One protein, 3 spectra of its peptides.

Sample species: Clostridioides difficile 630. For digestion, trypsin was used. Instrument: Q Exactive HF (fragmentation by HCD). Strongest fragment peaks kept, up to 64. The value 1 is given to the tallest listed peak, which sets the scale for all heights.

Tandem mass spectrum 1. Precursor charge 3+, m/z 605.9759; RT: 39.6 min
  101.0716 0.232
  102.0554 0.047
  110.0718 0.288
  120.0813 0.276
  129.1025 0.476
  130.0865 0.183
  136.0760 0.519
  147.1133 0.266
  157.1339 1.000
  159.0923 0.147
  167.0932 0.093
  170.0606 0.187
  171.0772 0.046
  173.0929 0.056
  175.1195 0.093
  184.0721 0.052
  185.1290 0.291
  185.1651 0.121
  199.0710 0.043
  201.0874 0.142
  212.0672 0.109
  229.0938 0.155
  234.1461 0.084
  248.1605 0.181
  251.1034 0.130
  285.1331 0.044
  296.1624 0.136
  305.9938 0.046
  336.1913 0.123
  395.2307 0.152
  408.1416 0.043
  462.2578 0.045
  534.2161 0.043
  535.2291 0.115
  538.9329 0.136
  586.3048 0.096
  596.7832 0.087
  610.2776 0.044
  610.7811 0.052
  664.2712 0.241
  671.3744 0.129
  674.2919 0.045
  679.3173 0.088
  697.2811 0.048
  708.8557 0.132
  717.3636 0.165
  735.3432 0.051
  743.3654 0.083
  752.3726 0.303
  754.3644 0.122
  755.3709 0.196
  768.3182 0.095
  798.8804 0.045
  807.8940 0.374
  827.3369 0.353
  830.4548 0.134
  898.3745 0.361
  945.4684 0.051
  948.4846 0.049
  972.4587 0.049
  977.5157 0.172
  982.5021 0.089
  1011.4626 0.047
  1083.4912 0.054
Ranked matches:
1. ALQSGTSH[Carbamidomethyl]FLGQHFTK	very likely
Peaks accounted for:
101.07	imm(Q)
110.07	imm(H)
120.08	imm(F)
129.10	y1-H2O
130.09	y1-NH3
147.11	y1
157.13	a2
185.13	b2
248.16	y2
285.13	int(HF)
296.16	b3-NH3
395.23	y3
586.30	y9++
708.86	y12++
717.36	y6
743.37	y13-H2O++
752.37	y13++
807.89	y14-NH3++
830.45	y7
977.52	y8

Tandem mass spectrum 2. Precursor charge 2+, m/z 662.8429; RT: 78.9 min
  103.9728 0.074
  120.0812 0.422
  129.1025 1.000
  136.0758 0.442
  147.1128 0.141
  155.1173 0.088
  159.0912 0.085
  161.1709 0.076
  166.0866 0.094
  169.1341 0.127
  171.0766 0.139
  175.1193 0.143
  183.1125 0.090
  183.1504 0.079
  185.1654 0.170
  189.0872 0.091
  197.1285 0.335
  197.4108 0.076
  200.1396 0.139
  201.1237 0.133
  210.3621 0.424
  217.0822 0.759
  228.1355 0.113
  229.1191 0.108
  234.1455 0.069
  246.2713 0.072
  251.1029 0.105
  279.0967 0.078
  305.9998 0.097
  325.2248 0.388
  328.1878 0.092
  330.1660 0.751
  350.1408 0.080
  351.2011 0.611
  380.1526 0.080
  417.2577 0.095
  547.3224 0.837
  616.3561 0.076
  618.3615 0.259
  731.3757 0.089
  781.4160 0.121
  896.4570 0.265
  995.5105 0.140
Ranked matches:
1. TDLVDYAPVKGF	near certain
Peaks accounted for:
120.08	imm(F)
136.08	imm(Y)
166.09	y1
169.13	int(PV-CO)
189.09	a2
197.13	int(PV)
201.12	int(DL-CO)
217.08	b2
229.12	int(DL)
251.10	int(DY-CO)
279.10	int(DY)
325.22	int(PVK)
328.19	int(DLV)
330.17	b3
351.20	y3
547.32	y5
618.36	y6
781.42	y7
896.46	y8
995.51	y9

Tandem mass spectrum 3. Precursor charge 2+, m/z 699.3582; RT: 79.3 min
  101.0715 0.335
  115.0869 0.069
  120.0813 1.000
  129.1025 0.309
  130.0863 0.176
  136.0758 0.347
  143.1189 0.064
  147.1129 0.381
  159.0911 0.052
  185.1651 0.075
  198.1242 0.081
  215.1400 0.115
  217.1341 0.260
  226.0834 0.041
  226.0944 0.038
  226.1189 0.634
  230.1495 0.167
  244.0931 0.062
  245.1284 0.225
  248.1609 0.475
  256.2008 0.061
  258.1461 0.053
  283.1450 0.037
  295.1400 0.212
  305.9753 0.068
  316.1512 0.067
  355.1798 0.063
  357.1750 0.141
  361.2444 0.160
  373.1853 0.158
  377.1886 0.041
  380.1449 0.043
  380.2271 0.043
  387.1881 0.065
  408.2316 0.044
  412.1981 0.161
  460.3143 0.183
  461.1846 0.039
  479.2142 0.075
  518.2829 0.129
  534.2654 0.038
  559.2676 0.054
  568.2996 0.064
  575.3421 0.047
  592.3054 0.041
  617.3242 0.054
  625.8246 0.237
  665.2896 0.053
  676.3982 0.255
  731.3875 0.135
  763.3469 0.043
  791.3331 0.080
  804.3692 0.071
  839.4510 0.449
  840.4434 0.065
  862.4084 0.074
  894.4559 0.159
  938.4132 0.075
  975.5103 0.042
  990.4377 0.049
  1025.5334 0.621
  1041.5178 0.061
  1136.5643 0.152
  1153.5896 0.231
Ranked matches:
1. FPQWYTDVITK	near certain
Peaks accounted for:
101.07	imm(Q)
120.08	imm(F)
129.10	y1-H2O
130.09	y1-NH3
136.08	imm(Y)
147.11	y1
159.09	imm(W)
198.12	int(PQ-CO)
215.14	int(IT)
217.13	a2
226.12	int(PQ)
230.15	y2-H2O
245.13	b2
248.16	y2
316.15	int(TDV)
355.18	b3-H2O
361.24	y3
373.19	b3
380.14	int(YTD)
412.20	int(PQW)
460.31	y4
479.21	int(YTDV)
559.27	b4
568.30	y9-H2O++
575.34	y5
625.82	y10++
791.33	int(PQWYTD)
839.45	y7
938.41	b7
1025.53	y8
1136.56	y9-NH3
1153.59	y9

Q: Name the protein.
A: Proline--tRNA ligase 2 (proS2, Q18CD7).

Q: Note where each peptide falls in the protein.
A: FPQWYTDVITK (19-29), TDLVDYAPVKGF (30-41), ALQSGTSHFLGQHFTK (228-243).

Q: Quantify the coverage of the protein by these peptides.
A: covered=39; length=481 residues; coverage=8%